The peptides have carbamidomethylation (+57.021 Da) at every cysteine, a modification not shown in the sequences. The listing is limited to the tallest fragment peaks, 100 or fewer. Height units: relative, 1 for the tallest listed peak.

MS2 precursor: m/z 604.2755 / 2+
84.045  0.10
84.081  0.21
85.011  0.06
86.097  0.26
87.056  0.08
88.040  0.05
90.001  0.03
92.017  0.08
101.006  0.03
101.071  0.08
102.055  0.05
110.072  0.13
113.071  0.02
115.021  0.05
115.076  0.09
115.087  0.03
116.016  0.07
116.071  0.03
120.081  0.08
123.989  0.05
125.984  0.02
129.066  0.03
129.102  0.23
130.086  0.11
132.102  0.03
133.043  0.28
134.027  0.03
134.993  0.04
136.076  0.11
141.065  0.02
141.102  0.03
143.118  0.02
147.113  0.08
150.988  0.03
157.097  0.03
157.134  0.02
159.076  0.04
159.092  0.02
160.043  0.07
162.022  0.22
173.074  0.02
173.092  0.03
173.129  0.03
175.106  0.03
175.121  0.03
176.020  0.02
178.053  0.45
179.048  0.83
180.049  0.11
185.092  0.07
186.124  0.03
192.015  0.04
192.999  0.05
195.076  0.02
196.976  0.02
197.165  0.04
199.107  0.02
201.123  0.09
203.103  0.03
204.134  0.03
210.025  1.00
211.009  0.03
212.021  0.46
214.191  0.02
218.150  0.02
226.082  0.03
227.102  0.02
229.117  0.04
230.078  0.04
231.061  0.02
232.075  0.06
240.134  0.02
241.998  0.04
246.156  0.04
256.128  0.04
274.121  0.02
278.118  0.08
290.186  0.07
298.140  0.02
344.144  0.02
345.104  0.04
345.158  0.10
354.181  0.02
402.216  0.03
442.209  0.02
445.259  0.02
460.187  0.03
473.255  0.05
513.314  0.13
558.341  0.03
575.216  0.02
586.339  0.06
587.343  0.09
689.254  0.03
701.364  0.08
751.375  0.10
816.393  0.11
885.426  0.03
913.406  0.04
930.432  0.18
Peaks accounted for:
  84.08 immonium K-17
  86.10 immonium L/I
  87.06 immonium N
  88.04 immonium D
  133.04 immonium C(cam)
  179.05 y1
  214.19 a2
  278.12 y2
  344.14 internal LDD
  345.10 internal DDN
  345.16 internal ICA
  402.22 b3
  445.26 a4
  460.19 internal CALD
  473.26 b4
  558.34 a5
  586.34 b5
  701.36 b6
  816.39 b7
  913.41 b8-17
  930.43 b8
Leading candidate: KICALDDNVC (confident, 99%)
Mods: only the fixed ones | Molecular formula: C48H82N14O18S2 | Mass error: -0.7 ppm | Explained intensity: 31% | Backbone bonds with an ion: 7 of 9 | Source protein: Proteasome subunit alpha type-7 (PSMA7, O14818) | Protein positions: 61-70 | Taxon: Homo sapiens

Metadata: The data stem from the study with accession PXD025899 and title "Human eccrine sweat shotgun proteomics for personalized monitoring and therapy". The sample analysed here came from Homo sapiens. Sample details: material: eccrine sweat; clinical group: healthy. Protease: trypsin. MS used: Q Exactive Plus. Fragment m/z values are singly charged equivalents where a charge could be assigned, and as recorded otherwise.